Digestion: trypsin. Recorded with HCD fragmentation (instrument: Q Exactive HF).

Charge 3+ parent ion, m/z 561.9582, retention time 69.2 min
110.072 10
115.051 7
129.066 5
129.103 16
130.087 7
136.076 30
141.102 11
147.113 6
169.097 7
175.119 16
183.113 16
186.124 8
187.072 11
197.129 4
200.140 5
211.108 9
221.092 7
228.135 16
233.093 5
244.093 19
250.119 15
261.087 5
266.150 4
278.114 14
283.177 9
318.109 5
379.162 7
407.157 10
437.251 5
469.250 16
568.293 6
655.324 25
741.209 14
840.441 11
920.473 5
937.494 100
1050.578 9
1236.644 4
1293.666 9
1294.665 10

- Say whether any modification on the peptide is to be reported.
  Yep: carbamidomethylation on K9.

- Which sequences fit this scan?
  INYGGEIPK(cam)SMYVR
Conf.: highly likely, 90%

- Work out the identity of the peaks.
  115.051 GG internal
136.076 immonium Y
175.119 y1
187.072 GE internal
200.140 a2
211.108 b2-NH3
221.092 YG internal
228.135 b2
244.093 GGE internal
250.119 NY-CO internal
278.114 NY internal
283.177 PK(cam) internal
407.157 YGGE internal
437.251 y3
469.250 y7++
568.293 y4
655.324 y5
840.441 y6
920.473 y7-NH3
937.494 y7
1050.578 y8
1236.644 y10
1293.666 y11
1294.665 y11 isotope

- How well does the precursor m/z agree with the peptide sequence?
  From the calculated m/z, 561.9556, an error of +4.6 ppm follows.